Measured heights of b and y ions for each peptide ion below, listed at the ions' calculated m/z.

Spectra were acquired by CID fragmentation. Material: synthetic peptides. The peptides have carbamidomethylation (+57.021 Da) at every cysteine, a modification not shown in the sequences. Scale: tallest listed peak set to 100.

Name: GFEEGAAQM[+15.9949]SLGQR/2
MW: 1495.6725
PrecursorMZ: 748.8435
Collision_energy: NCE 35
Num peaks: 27
303.18 8 y2
334.14 6 b3
360.20 72 y3
418.21 2 y7++
463.18 12 b4
473.28 24 y4
489.25 2 y9++
517.76 4 y10++
520.20 4 b5
560.32 64 y5
582.28 26 y11++
591.24 28 b6
646.80 34 y12++
662.28 38 b7
707.35 68 y6
720.33 2 y13++
790.34 24 b8
835.41 88 y7
906.45 100 y8
937.37 32 b9
977.48 28 y9
1024.40 16 b10
1034.50 68 y10
1137.49 64 b11
1163.55 14 y11
1194.51 10 b12
1322.57 26 b13

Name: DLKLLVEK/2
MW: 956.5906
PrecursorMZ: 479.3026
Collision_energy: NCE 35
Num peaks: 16
147.11 3 y1
229.12 3 b2
244.66 1 y4++
276.16 3 y2
341.73 1 b6++
357.21 5 b3
365.25 21 y6++
375.22 6 y3
421.79 100 y7++
470.30 24 b4
488.31 9 y4
583.38 7 b5
601.39 33 y5
682.45 6 b6
729.49 21 y6
811.49 7 b7

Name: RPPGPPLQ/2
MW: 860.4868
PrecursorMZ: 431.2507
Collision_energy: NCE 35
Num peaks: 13
147.08 29 y1
254.16 26 b2
260.16 1 y2
301.67 11 b6++
351.21 1 b3
357.21 7 y3
358.22 20 b7++
408.24 14 b4
454.27 10 y4
505.29 7 b5
602.34 2 b6
608.34 22 y6
715.42 100 b7

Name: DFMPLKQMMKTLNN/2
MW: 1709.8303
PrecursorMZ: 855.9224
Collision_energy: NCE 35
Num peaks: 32
247.10 3 y2
263.10 11 b2
360.19 14 y3
394.14 6 b3
426.21 2 y7++
461.24 9 y4
490.24 1 y8++
491.20 5 b4
496.24 1 b8++
554.29 9 y9++
589.33 18 y5
604.28 6 b5
610.83 3 y10++
625.81 4 b10++
659.35 100 y11++
676.33 16 b11++
720.37 20 y6
724.87 18 y12++
732.37 19 b6
789.90 56 b13++
798.41 93 y13++
860.43 10 b7
979.47 21 y8
991.47 18 b8
1107.56 17 y9
1122.51 25 b9
1220.65 4 y10
1250.61 31 b10
1317.70 30 y11
1351.66 7 b11
1448.74 2 y12
1464.74 11 b12

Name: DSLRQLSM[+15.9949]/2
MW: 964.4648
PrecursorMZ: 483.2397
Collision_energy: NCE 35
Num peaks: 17
166.05 40 y1
203.07 5 b2
236.63 2 b4++
253.09 71 y2
316.15 2 b3
357.20 2 b6++
366.17 20 y3
382.21 12 y6++
400.72 5 b7++
425.73 6 y7++
472.25 15 b4
494.23 8 y4
600.31 12 b5
650.33 25 y5
713.39 100 b6
763.41 11 y6
800.43 62 b7

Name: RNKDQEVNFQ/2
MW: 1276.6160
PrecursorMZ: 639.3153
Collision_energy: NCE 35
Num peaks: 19
271.15 7 b2
294.14 49 y2
386.19 2 b6++
399.25 13 b3
408.19 20 y3
435.73 15 b7++
492.75 21 b8++
507.26 14 y4
514.27 76 b4
566.28 75 b9++
642.33 2 b5
764.36 21 y6
771.37 40 b6
870.44 100 b7
879.38 2 y7
984.49 59 b8
1007.48 3 y8
1121.52 2 y9
1131.55 23 b9

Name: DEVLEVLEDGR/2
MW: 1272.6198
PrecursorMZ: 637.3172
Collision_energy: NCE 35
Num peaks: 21
232.14 13 y2
245.08 31 b2
344.15 46 b3
344.68 7 y6++
347.17 31 y3
457.23 41 b4
465.75 6 y8++
476.21 100 y4
515.28 15 y9++
579.80 13 y10++
586.27 54 b5
589.29 98 y5
685.34 80 b6
688.36 67 y6
798.42 98 b7
817.41 85 y7
927.47 43 b8
930.49 74 y8
1029.56 24 y9
1042.49 15 b9
1099.52 6 b10

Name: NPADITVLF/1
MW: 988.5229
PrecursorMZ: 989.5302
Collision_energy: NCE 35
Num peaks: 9
398.17 10 b4
479.29 2 y4
511.25 13 b5
612.30 13 b6
707.40 8 y6
711.37 58 b7
778.43 4 y7
824.45 100 b8
875.49 6 y8

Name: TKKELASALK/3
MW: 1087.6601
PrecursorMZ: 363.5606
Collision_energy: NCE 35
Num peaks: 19
147.11 28 y1
209.64 11 y4++
230.15 17 b2
244.15 6 b4++
245.16 6 y5++
260.20 11 y2
300.69 39 b5++
301.70 11 y6++
331.23 22 y3
336.21 67 b6++
415.24 28 b8++
418.27 100 y4
430.27 78 y8++
471.78 50 b9++
487.29 33 b4
489.30 67 y5
494.31 33 y9++
600.37 11 b5
602.39 11 y6

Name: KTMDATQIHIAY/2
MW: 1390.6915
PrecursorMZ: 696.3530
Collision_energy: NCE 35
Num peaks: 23
253.12 1 y2
366.20 3 y3
458.75 1 y8++
476.22 9 b4
503.26 12 y4
513.76 62 b9++
547.25 6 b5
570.30 63 b10++
581.78 1 y10++
605.82 100 b11++
616.35 5 y5
632.31 3 y11++
648.30 3 b6
744.40 3 y6
776.36 4 b7
845.45 4 y7
889.44 20 b8
916.49 9 y8
1026.50 13 b9
1031.52 3 y9
1139.59 1 b10
1162.56 3 y10
1263.60 9 y11

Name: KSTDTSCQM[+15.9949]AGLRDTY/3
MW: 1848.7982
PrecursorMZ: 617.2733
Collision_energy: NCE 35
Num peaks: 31
182.08 6 y1
283.13 2 y2
362.68 3 y6++
390.66 2 b7++
398.16 6 y3
432.21 4 b4
454.69 7 b8++
471.72 7 y8++
528.21 47 b9++
533.26 5 b5
535.75 15 y9++
554.26 29 y4
563.73 31 b10++
592.24 11 b11++
648.78 5 b12++
659.28 6 y11++
667.34 11 y5
709.81 2 y12++
724.36 46 y6
726.83 15 b13++
767.32 1 y13++
780.32 9 b7
784.35 15 b14++
795.40 30 y7
817.84 3 y14++
834.87 100 b15++
861.36 2 y15++
908.38 10 b8
942.43 8 y8
1055.41 3 b9
1126.45 2 b10

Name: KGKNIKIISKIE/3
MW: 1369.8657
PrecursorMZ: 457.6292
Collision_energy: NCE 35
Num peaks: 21
148.06 4 y1
186.12 2 b2
261.14 6 y2
335.22 27 b6++
351.72 7 y6++
389.24 4 y3
391.77 30 b7++
415.77 4 y7++
428.26 7 b4
448.31 62 b8++
476.27 17 y4
529.33 2 y9++
541.35 9 b5
555.87 23 b10++
589.36 27 y5
593.38 4 y10++
612.41 43 b11++
621.89 100 y11++
669.44 9 b6
702.44 24 y6
830.53 1 y7

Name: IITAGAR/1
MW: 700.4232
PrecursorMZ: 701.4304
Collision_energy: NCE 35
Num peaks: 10
227.18 42 b2
246.16 14 y2
303.18 42 y3
328.22 67 b3
374.21 83 y4
399.26 47 b4
456.28 53 b5
475.26 83 y5
527.32 100 b6
588.35 36 y6

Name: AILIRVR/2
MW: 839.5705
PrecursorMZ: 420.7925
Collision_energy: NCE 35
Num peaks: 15
175.12 38 y1
185.13 31 b2
272.19 8 y4++
274.19 14 y2
284.20 2 b5++
298.21 20 b3
328.73 57 y5++
333.74 3 b6++
385.27 26 y6++
411.30 100 b4
430.29 12 y3
543.37 25 y4
567.40 32 b5
656.46 33 y5
666.47 31 b6